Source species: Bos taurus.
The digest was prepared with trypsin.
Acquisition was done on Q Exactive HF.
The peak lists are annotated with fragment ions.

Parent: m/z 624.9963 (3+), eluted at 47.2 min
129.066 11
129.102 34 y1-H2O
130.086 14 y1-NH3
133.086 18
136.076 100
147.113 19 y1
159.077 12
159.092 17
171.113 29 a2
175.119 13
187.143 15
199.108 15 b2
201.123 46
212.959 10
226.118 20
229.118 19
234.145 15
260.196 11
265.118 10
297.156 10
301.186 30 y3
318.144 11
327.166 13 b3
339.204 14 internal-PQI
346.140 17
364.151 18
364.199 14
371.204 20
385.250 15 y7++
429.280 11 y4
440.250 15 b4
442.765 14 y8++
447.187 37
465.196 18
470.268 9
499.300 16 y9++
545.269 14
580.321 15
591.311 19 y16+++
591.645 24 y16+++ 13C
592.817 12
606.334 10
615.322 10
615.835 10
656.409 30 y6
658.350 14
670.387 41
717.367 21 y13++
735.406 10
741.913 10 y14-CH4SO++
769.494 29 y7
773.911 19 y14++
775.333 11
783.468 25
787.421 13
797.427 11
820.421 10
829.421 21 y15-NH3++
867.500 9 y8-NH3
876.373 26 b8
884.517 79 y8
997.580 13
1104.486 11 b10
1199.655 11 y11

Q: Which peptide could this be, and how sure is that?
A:
* TPQISM(ox)SDIDLNLKGPK: 99%